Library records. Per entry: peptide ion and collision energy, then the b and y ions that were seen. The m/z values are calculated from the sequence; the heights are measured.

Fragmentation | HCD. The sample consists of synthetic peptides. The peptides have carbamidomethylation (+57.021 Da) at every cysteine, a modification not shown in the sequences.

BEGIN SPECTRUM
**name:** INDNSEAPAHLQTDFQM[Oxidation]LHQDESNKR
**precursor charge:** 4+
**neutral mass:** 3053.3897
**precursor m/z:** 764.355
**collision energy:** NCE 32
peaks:
[771.034, 1.00] y19 3+
[794.713, 0.91] y20 3+
[175.119, 0.87] y1
[876.417, 0.78] y7
[228.134, 0.77] b2
[1013.476, 0.60] y8
[1156.048, 0.54] y19 2+
[748.358, 0.52] y6
[1003.473, 0.50] y16 2+
[715.004, 0.50] y17 3+
[633.331, 0.47] y5
[943.095, 0.47] y24 3+
[507.242, 0.46] y8 2+
[866.738, 0.45] y22 3+
[343.161, 0.40] b3
[774.865, 0.36] y12 2+
[946.931, 0.36] y15 2+
[832.378, 0.34] y13 2+
[882.902, 0.29] y14 2+
[1072.003, 0.26] y17 2+
[504.289, 0.26] y4
[904.753, 0.26] y23 3+
[837.728, 0.24] y21 3+
[1126.560, 0.21] y9
[981.109, 0.20] y25 3+
[637.301, 0.16] y10 2+
[563.784, 0.14] y9 2+
[303.214, 0.12] y2
[1191.566, 0.10] y20 2+
[738.683, 0.09] y18 3+
[960.767, 0.08] b25 3+
[1273.595, 0.08] y10
[1107.521, 0.07] y18 2+
[457.204, 0.06] b4
END SPECTRUM

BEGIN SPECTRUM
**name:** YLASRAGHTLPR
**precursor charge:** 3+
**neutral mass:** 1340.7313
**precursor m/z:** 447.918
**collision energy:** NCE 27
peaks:
[533.299, 1.00] y10 2+
[589.841, 0.35] y11 2+
[497.781, 0.07] y9 2+
[277.155, 0.06] b2
[486.303, 0.04] y4
[584.317, 0.04] b11 2+
[175.119, 0.03] y1
[428.725, 0.02] b8 2+
[272.172, 0.02] y2
[535.791, 0.02] b10 2+
[385.256, 0.02] y3
[719.383, 0.01] b7
[751.421, 0.01] y7
[479.249, 0.01] b9 2+
[312.185, 0.01] y5 2+
[623.362, 0.01] y5
[454.265, 0.01] y8 2+
[360.195, 0.01] b7 2+
END SPECTRUM

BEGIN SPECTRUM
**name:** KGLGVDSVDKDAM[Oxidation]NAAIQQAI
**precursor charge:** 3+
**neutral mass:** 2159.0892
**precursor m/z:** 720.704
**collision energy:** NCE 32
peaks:
[794.885, 1.00] b16 2+
[851.427, 0.49] b17 2+
[203.139, 0.46] y2
[132.102, 0.41] y1
[723.848, 0.35] b14 2+
[759.367, 0.32] b15 2+
[795.893, 0.31] y15 2+
[915.457, 0.19] b18 2+
[455.298, 0.16] b5
[570.325, 0.15] b6
[756.425, 0.14] b8
[871.452, 0.13] b9
[666.827, 0.13] b13 2+
[331.198, 0.09] y3
[299.208, 0.09] b3
[657.357, 0.06] b7
[593.309, 0.06] b12 2+
[1114.574, 0.04] b11
[1185.611, 0.04] b12
[356.229, 0.04] b4
[459.256, 0.03] y4
[999.547, 0.03] b10
[979.486, 0.03] b19 2+
[186.124, 0.03] b2
[557.791, 0.03] b11 2+
[702.843, 0.02] y13 2+
[645.330, 0.01] y12 2+
END SPECTRUM

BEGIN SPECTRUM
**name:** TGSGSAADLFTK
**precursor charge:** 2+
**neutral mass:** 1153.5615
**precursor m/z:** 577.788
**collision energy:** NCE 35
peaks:
[159.076, 1.00] b2
[694.377, 0.82] y6
[909.468, 0.70] y9
[765.414, 0.69] y7
[996.500, 0.62] y10
[852.446, 0.50] y8
[623.340, 0.38] y5
[395.229, 0.35] y3
[248.160, 0.35] y2
[147.113, 0.34] y1
[508.313, 0.30] y4
[246.108, 0.29] b3
[1053.521, 0.21] y11
[303.130, 0.09] b4
[498.753, 0.05] y10 2+
[527.264, 0.05] y11 2+
[390.162, 0.05] b5
[426.727, 0.04] y8 2+
[461.199, 0.03] b6
[532.236, 0.03] b7
[455.237, 0.03] y9 2+
END SPECTRUM

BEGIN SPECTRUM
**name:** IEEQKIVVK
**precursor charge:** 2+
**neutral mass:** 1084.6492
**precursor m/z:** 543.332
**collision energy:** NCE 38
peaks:
[147.113, 1.00] y1
[243.134, 0.82] b2
[246.181, 0.63] y2
[628.330, 0.51] b5
[843.530, 0.46] y7
[458.334, 0.39] y4
[345.250, 0.36] y3
[972.572, 0.34] y8
[741.414, 0.33] b6
[586.429, 0.29] y5
[714.487, 0.21] y6
[840.483, 0.16] b7
[372.177, 0.14] b3
[486.790, 0.09] y8 2+
[357.747, 0.02] y6 2+
END SPECTRUM